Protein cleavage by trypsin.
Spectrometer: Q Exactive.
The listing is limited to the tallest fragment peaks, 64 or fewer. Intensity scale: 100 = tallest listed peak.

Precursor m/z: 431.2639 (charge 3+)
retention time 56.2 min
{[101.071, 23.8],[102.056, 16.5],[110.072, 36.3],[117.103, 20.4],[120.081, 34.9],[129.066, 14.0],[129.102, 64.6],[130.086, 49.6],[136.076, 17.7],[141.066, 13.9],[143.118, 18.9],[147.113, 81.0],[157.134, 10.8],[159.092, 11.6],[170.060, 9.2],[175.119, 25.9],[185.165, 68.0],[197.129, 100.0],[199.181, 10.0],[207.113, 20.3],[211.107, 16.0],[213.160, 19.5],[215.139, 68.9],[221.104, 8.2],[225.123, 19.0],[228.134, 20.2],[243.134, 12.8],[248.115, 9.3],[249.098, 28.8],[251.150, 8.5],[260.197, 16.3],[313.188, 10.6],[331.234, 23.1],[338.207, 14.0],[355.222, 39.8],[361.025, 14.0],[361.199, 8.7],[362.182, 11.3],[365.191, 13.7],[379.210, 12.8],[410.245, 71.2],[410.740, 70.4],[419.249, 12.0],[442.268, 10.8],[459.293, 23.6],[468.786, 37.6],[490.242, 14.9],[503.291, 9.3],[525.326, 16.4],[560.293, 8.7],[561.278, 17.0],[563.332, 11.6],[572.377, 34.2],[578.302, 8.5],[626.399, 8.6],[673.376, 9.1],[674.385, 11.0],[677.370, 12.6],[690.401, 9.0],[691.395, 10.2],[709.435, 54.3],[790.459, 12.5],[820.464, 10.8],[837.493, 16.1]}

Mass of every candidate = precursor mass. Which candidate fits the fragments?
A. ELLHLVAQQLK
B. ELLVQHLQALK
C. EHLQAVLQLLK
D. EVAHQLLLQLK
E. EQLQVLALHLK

B, i.e. ELLVQHLQALK. Matched b and y fragment ions: 5 for A, 12 for B, 2 for C, 2 for D and 2 for E.

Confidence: 0.99
Interpreted peaks: y1 = 147.113 | y2 = 260.197 | y3 = 331.234 | y4 = 459.293 | y5 = 572.377 | y6 = 709.435 | y6(2+) = 355.222 | y7 = 837.493 | y7(2+) = 419.249 | y8(2+) = 468.786 | y9(2+) = 525.326 | b2 = 243.134 | y1-H2O = 129.102 | y1-NH3 = 130.086 | y4-NH3 = 442.268 | y7-NH3 = 820.464 | y7-NH3(2+) = 410.740 | b2-H2O = 225.123 | b3-H2O = 338.207 | a1 = 102.056 | a2 = 215.139 | LV-CO internal = 185.165 | LV internal = 213.160 | VQ internal = 228.134 | HL internal = 251.150 | LQA internal = 313.188 | VQH internal = 365.191 | QHL internal = 379.210 | imm. Q = 101.071 | imm. H = 110.072